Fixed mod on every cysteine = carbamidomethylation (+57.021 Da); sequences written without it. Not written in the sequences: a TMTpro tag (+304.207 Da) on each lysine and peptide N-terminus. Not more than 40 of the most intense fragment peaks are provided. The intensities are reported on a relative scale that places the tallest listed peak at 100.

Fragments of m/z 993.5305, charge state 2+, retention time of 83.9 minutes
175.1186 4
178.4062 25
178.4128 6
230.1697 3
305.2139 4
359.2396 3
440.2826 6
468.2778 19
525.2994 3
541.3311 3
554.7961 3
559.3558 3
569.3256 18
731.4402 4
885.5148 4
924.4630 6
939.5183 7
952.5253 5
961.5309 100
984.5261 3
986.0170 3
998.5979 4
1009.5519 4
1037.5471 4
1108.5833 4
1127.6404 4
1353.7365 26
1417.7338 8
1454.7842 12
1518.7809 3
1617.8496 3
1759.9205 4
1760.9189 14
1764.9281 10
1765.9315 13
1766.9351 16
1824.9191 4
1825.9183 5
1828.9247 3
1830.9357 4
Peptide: YTPEEIAM(ox)ATVTALR
Confidence: secure
Mods: oxidation on M8
Molecular formula: C81[13C]7H145N19[15N]2O28S
Calculated mass: 1985.0464 Da
Error: +0.0 ppm
Explained intensity: 65%
Cleavages seen: 9 of 14
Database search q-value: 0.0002
Source protein: Fructose-bisphosphate aldolase C (ALDOC, P09972)
Position in protein: 244-258
Protein's organism: Homo sapiens
Order not shown by the fragments: P3-E5, A9-T10, V11-T12, A13-L14
Peaks accounted for: 175.1186 = y1+, 305.2139 = tag ion, 359.2396 = y3+, 440.2826 = a1+, 468.2778 = b1+, 541.3311 = a2+, 559.3558 = y5+, 569.3256 = b2+, 731.4402 = y7+, 885.5148 = y9-CH4SO+, 924.4630 = b5+, 961.5309 = prec-CH4SO++, 984.5261 = prec-H2O++, 998.5979 = y10-CH4SO+, 1009.5519 = a6+, 1037.5471 = b6+, 1108.5833 = b7+, 1127.6404 = y11-CH4SO+, 1353.7365 = y13-CH4SO+, 1417.7338 = y13+, 1454.7842 = y14-CH4SO+, 1518.7809 = y14+

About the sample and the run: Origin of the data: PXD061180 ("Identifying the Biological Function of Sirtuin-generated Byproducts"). Organism: Homo sapiens. Conditions of this sample: strain: HCT116; material: cell lysate; extract: soluble fraction after 48-58 °C heat gradient; multiplexed treatments: water control, O-acetyl-ADP-ribose, ADP-ribose, nicotinamide, NAD, AMP (1 mM each). Digest: trypsin. Instrument: Orbitrap Fusion Lumos (fragmentation by HCD).